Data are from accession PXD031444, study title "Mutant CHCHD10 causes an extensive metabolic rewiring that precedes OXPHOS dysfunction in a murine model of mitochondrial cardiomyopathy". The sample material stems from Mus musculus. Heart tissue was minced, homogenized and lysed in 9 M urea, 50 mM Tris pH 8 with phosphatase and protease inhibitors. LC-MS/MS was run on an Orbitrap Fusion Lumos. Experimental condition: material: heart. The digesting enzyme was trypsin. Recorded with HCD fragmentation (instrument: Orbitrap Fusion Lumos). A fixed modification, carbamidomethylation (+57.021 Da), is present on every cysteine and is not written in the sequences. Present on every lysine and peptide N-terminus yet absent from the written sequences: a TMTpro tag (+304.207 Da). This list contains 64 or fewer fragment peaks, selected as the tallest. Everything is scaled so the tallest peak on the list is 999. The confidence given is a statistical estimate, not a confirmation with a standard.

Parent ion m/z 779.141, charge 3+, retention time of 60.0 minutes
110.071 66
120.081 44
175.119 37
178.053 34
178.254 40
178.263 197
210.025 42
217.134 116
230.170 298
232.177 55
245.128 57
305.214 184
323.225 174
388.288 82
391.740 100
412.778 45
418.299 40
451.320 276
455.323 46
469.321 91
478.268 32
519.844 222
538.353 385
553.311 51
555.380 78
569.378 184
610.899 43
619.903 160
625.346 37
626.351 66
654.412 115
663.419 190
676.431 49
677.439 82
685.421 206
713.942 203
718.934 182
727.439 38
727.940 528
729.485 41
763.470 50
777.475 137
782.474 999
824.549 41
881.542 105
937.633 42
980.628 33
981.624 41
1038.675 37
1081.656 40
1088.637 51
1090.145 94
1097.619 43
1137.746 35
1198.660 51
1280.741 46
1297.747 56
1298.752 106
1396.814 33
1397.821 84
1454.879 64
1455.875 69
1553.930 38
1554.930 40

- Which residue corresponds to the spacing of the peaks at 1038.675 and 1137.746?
  Here the gap is 99.071, a match for valine (V) with its residue mass of 99.068.

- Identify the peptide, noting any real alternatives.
  SKITVTSEVPFSK
Estimated probability: 0.99

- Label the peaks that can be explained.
  782.474 y4, 727.940 b8++, 538.353 y2, 451.320 y1, 519.844 b4++, 685.421 y3, 663.419 b7++, 569.378 b5++, 305.214 whole tag, 718.934 b8-H2O++, 619.903 b6++, 777.475 b9++, 217.134 internal PF-CO, 654.412 b7-H2O++, 881.542 y5, 391.740 y4++, 469.321 b3++, 1455.875 b8 isotope, 1454.879 b8, 245.128 internal PF, 1198.660 y8, 412.778 b2++, 120.081 immonium F, 1097.619 y7, 610.899 b6-H2O++, 937.633 b3, 824.549 b2, 1554.930 b9 isotope, 1553.930 b9, 1038.675 b4, 1137.746 b5

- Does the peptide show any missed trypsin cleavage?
  1 missed: after K2.